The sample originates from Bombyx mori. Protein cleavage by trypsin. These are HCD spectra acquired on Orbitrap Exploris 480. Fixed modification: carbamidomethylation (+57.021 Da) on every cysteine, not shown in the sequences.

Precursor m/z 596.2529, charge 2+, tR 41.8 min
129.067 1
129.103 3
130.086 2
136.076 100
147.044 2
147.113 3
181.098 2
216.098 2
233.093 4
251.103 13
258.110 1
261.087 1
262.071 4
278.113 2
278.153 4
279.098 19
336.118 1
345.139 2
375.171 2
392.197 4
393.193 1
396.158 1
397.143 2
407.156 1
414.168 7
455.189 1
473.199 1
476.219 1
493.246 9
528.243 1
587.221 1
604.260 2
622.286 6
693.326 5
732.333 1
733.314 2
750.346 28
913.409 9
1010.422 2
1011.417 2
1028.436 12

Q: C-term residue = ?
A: That is lysine (K).

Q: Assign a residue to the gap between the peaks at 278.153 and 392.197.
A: The peaks are 114.044 apart, matching asparagine (N) with residue mass 114.043.

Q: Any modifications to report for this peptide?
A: Yes. To report: deamidation on N2.

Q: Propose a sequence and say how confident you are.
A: {"YN(deam)YGAETNMK": "99%"}

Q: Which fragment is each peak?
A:
129.067,internal GA
129.103,y1-H2O
130.086,y1-NH3
136.076,Y immonium
147.113,y1
216.098,internal TN
251.103,a2
258.110,internal GAE
261.087,b2-H2O
262.071,b2-NH3
278.153,y2
279.098,b2
336.118,internal N(deam)YG
345.139,internal ETN
375.171,y3-NH3
392.197,y3
407.156,internal N(deam)YGA
414.168,a3
476.219,y4-NH3
493.246,y4
622.286,y5
693.326,y6
732.333,y7-H2O
733.314,y7-NH3
750.346,y7
913.409,y8
1010.422,y9-H2O
1011.417,y9-NH3
1028.436,y9